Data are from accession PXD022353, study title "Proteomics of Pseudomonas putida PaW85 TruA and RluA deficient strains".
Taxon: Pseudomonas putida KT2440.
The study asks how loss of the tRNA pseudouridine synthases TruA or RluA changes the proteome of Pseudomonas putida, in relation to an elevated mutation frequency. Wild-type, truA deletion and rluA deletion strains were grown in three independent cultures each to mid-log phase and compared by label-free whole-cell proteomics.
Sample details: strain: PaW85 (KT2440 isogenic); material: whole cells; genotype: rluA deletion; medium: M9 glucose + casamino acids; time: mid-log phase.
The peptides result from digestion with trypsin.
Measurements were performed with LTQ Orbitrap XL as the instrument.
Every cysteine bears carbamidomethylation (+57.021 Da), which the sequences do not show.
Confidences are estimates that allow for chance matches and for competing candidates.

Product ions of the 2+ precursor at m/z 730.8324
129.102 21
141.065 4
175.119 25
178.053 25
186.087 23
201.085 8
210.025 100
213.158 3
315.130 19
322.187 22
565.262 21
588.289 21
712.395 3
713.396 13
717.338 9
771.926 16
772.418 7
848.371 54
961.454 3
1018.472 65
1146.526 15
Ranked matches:
  GGAEQGIMEHEFR	99%
PTMs: none
Precursor mass error: -0.8 ppm
Explained intensity: 58%
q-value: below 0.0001
From protein: histidine kinase (PP_0769, Q88PS9)
Organism: Pseudomonas putida
Observed mass: 1459.650 Da
Residues the ladder does not order: G1-A3, M8-E9, H10-E11
Labelled peaks:
175.119  y1
186.087  b3
201.085  internal AE
315.130  b4
322.187  y2
565.262  y9-NH3^2
588.289  y4
848.371  y6
961.454  y7
1018.472  y8
1146.526  y9